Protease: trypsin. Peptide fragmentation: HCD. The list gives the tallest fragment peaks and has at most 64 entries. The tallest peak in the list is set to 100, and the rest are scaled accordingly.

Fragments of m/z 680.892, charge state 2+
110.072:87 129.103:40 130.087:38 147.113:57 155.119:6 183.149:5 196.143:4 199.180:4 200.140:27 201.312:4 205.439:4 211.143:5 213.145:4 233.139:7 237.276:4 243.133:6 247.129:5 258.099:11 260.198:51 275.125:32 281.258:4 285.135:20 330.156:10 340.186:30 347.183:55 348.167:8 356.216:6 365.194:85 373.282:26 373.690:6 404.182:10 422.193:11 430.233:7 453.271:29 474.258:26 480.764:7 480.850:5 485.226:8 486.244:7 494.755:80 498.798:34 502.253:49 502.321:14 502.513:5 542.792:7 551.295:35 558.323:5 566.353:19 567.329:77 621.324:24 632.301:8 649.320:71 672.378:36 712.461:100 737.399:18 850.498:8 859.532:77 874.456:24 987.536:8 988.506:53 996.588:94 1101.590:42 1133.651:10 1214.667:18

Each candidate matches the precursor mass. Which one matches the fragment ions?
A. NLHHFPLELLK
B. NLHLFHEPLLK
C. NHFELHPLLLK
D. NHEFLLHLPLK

Option A, NLHHFPLELLK. Ion types: b and y; matched: 20 for A, 13 for B, 8 for C and 5 for D.

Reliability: 99%
Assigned peaks: 712.461 [y6], 996.588 [y8], 110.072 [imm H], 365.194 [b3], 494.755 [b8(2+)], 859.532 [y7], 567.329 [y9(2+)], 649.320 [b5], 147.113 [y1], 347.183 [b3-H2O], 988.506 [b8], 260.198 [y2], 502.253 [b4], 1101.590 [b9], 129.103 [y1-H2O], 130.087 [y1-NH3], 672.378 [p-NH3(2+)], 551.295 [b9(2+)], 498.798 [y8(2+)], 275.125 [internal HH], 340.186 [internal PLE], 453.271 [internal PLEL], 200.140 [a2], 373.282 [y3], 474.258 [a4], 621.324 [a5], 285.135 [internal HF], 566.353 [internal PLELL], 1214.667 [b10], 502.321 [y4], 422.193 [internal HHF], 1133.651 [y9], 485.226 [b4-NH3], 632.301 [b5-NH3], 348.167 [b3-NH3], 430.233 [b7(2+)], 486.244 [b8-NH3(2+)], 373.690 [b6(2+)], 243.133 [internal LE], 356.216 [internal LEL], 211.143 [internal PL], 558.323 [y9-H2O(2+)], 247.129 [internal HH-CO], 183.149 [internal PL-CO]